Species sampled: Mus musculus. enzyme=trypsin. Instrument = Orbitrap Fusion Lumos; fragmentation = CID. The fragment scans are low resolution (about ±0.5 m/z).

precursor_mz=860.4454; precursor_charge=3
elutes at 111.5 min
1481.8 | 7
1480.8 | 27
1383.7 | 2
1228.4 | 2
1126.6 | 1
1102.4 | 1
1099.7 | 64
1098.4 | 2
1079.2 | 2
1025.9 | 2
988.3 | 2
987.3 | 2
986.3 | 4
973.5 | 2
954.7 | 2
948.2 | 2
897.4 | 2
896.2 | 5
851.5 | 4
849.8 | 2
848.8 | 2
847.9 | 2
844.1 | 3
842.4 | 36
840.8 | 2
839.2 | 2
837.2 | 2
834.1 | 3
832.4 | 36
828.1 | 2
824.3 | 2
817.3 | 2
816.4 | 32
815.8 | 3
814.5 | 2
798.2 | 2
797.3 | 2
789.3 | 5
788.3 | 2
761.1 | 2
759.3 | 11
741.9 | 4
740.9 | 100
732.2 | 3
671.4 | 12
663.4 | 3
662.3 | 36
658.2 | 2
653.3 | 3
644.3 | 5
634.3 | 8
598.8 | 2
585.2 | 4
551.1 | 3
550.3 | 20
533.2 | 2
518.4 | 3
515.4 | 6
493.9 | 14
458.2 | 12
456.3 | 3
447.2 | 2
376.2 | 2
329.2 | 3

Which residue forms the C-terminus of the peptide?
Residue: histidine (H).

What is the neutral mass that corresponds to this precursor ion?
2578.314 Da, from (m/z − 1.00728) × 3.

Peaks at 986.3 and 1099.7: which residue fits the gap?
The difference is 113.4, which corresponds to leucine or isoleucine (L/I), residue mass 113.1.

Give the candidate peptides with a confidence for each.
1. [+229.1629]-LLSQPM[+15.9949]ALPPC[+57.0215]TEPTFQGLPH	0.99

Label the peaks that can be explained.
456.3 b2, 458.2 b6(2+), 493.9 b7(2+), 515.4 a3, 550.3 b8(2+), 653.3 b4-H2O, 671.4 b4, 740.9 y13(2+), 788.3 y14-H2O(2+), 842.4 b13(2+), 896.2 y8, 986.3 b7, 987.3 b7 isotope, 1099.7 b8, 1383.7 y12, 1480.8 y13, 1481.8 y13 isotope

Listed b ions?
b2, b4, b6, b7, b8 and b13.

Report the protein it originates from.
Uncharacterized protein C1orf50 homolog (Q5EBG8), residues 179 to 199.

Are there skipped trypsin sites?
None were missed.

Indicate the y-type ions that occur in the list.
y8, y12 and y13.